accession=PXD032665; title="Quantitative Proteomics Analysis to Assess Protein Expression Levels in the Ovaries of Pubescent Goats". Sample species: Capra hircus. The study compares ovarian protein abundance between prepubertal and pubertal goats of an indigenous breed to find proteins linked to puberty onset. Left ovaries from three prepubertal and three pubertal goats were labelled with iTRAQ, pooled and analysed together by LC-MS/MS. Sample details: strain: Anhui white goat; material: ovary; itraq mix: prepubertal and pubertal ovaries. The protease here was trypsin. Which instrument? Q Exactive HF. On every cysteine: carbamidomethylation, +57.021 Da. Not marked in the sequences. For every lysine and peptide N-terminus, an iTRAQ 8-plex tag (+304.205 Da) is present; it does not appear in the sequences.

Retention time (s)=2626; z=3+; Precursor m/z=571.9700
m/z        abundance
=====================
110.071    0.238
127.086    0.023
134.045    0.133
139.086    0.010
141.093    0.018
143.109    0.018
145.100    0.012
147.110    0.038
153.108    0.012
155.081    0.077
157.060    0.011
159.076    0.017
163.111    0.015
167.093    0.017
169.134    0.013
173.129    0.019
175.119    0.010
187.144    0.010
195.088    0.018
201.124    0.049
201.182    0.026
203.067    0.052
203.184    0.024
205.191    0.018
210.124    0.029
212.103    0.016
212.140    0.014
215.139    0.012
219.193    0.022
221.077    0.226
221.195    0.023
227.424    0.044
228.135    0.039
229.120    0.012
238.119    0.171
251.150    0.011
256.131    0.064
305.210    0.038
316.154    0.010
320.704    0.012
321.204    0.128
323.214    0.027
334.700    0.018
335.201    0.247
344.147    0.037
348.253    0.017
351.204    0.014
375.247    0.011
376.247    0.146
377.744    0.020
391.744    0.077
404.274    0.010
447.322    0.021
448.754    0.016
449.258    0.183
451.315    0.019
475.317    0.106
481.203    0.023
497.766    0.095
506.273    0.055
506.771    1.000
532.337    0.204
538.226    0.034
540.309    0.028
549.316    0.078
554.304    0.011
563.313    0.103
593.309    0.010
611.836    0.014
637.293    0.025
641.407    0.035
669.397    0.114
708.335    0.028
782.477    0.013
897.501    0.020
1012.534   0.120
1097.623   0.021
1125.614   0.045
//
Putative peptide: AVGHLDDLPGTLSD, confident
Elemental formula: C67[13C]7H120N19[15N]O26; Error: -0.4 ppm; Intensity explained: 80%; Neutral mass: 1712.888 Da; Residues the ladder does not order: G10-L12
Ion assignments: imm H = 110.07, int PG-28 = 127.09, y1 = 134.05, int PG = 155.08, int GT = 159.08, int GH-28 = 167.09, int LS-28 = 173.13, int TL-28 = 187.14, int GH = 195.09, int LS = 201.12, y2-18 = 203.07, int TL = 215.14, y2 = 221.08, int PGT-18 = 238.12, int HL = 251.15, int PGT = 256.13, intact tag = 305.21, y3-18 = 316.15, b4^2 = 335.20, int LDD = 344.15, a1 = 348.25, b1 = 376.25, b5^2 = 391.74, a2 = 447.32, b6^2 = 449.26, b2 = 475.32, int HLDD = 481.20, b7-18^2 = 497.77, b7^2 = 506.77, b3 = 532.34, b8-18^2 = 554.30, b8^2 = 563.31, b9^2 = 611.84, a4 = 641.41, b4 = 669.40, b5 = 782.48, b6 = 897.50, b7 = 1012.53, a8 = 1097.62, b8 = 1125.61